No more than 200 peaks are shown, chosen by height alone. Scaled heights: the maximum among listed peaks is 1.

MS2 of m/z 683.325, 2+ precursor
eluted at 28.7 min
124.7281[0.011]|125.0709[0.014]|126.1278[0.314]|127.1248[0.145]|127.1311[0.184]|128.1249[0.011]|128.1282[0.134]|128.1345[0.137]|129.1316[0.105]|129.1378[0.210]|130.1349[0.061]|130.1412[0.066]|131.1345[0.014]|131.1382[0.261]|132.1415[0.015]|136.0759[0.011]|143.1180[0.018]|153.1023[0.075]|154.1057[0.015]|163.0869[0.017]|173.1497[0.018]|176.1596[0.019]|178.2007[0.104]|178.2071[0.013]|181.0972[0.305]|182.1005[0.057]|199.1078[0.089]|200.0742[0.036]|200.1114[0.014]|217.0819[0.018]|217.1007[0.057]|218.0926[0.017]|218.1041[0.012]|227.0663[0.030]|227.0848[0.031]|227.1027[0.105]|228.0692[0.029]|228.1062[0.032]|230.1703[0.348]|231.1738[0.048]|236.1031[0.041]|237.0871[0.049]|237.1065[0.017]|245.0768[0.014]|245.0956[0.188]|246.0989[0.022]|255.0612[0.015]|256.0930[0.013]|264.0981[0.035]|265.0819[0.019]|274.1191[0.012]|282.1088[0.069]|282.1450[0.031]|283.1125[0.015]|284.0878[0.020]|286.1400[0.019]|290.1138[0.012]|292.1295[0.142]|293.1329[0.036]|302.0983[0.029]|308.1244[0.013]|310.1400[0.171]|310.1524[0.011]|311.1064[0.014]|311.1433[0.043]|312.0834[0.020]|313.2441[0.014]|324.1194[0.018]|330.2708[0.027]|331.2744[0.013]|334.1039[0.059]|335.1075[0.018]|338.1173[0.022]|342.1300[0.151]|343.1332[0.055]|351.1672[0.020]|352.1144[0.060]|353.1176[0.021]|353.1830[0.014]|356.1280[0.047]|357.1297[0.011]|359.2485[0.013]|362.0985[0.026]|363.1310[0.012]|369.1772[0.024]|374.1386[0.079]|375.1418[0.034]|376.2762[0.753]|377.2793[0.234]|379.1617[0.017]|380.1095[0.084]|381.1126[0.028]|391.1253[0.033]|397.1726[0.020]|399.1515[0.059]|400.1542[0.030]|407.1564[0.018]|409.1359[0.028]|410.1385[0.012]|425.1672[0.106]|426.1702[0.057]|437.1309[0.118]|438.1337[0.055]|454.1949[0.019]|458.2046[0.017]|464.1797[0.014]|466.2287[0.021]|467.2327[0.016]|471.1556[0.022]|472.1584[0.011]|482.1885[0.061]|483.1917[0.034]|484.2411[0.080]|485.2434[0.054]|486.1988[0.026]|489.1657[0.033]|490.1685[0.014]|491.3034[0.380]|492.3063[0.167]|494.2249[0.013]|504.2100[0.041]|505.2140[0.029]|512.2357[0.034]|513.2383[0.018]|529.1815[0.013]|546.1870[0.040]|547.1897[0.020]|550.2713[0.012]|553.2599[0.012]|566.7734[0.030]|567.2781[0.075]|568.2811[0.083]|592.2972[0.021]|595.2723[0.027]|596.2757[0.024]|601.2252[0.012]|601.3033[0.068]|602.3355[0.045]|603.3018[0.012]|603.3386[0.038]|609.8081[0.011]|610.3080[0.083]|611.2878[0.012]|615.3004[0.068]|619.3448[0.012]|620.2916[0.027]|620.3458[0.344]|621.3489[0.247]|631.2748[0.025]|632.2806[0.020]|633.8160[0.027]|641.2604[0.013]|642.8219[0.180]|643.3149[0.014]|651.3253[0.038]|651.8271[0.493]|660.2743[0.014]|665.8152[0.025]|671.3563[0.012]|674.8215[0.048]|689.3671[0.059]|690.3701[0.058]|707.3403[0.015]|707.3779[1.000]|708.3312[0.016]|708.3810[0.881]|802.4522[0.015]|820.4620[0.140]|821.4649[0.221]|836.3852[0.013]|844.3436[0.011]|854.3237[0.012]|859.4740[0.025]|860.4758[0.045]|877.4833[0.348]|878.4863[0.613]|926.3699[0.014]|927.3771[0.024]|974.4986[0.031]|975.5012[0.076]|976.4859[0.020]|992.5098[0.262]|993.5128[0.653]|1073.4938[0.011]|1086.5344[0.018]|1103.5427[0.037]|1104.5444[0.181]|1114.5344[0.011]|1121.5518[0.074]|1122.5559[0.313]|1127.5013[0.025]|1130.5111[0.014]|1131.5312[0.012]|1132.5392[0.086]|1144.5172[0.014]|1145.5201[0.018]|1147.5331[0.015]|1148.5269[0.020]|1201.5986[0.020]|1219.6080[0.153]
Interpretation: M[Oxidation]PEDGLSEDK[TMT6plex], 98%
Elemental formula: C53[13C]4H93N12[15N]O23S | Bonds covered: 9 of 9 | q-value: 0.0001
Assigned peaks: 126.1278 (tag reporter), 127.1248 (tag reporter), 127.1311 (tag reporter), 128.1249 (tag reporter), 128.1282 (tag reporter), 128.1345 (tag reporter), 129.1316 (tag reporter), 129.1378 (tag reporter), 130.1349 (tag reporter), 130.1412 (tag reporter), 131.1345 (tag reporter), 131.1382 (tag reporter), 132.1415 (tag reporter M+1), 181.0972 (b2-CH4SO), 182.1005 (b2-CH4SO M+1), 199.1078 (int(PE-CO)), 200.1114 (int(PE-CO) M+1), 217.0819 (int(SE)), 217.1007 (a2), 218.1041 (a2 M+1), 227.0663 (int(ED-H2O)), 227.0848 (b2-H2O), 227.1027 (int(PE)), 228.1062 (int(PE) M+1), 230.1703 (whole tag), 231.1738 (whole tag M+1), 245.0768 (int(ED)), 245.0956 (b2), 246.0989 (b2 M+1), 284.0878 (int(EDG-H2O)), 286.1400 (int(DGL)), 302.0983 (int(EDG)), 310.1400 (b3-CH4SO), 311.1433 (b3-CH4SO M+1), 324.1194 (int(PED-H2O)), 342.1300 (int(PED)), 343.1332 (int(PED) M+1), 356.1280 (b3-H2O), 357.1297 (b3-H2O M+1), 359.2485 (y1-NH3), 374.1386 (b3), 375.1418 (b3 M+1), 376.2762 (y1), 377.2793 (y1 M+1), 399.1515 (int(PEDG)), 400.1542 (int(PEDG) M+1), 425.1672 (b4-CH4SO), 426.1702 (b4-CH4SO M+1), 471.1556 (b4-H2O), 472.1584 (b4-H2O M+1), 482.1885 (b5-CH4SO), 483.1917 (b5-CH4SO M+1), 489.1657 (b4), 490.1685 (b4 M+1), 491.3034 (y2), 492.3063 (y2 M+1), 512.2357 (int(PEDGL)), 513.2383 (int(PEDGL) M+1), 546.1870 (b5), 547.1897 (b5 M+1), 595.2723 (b6-CH4SO), 602.3355 (y3-H2O), 609.8081 (y9^2), 620.3458 (y3), 621.3489 (y3 M+1), 641.2604 (b6-H2O), 651.3253 (precursor-CH4SO^2), 689.3671 (y4-H2O), 707.3779 (y4), 708.3810 (y4 M+1), 802.4522 (y5-H2O), 820.4620 (y5), 859.4740 (y6-H2O), 877.4833 (y6), 926.3699 (b9-CH4SO), 974.4986 (y7-H2O), 992.5098 (y7), 1103.5427 (y8-H2O), 1121.5518 (y8)

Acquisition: Organism of origin: Mus musculus. Experimental condition: run type: fraction series; material: liver; genotype: Hlcs floxed; time: 24 h fasted; tmt mix: eGFP-injected control and iCre-injected Hlcs liver knockout; fraction: 10. Peptides were produced with trypsin as the protease. Acquisition details: instrument Orbitrap Fusion Lumos, fragmentation HCD.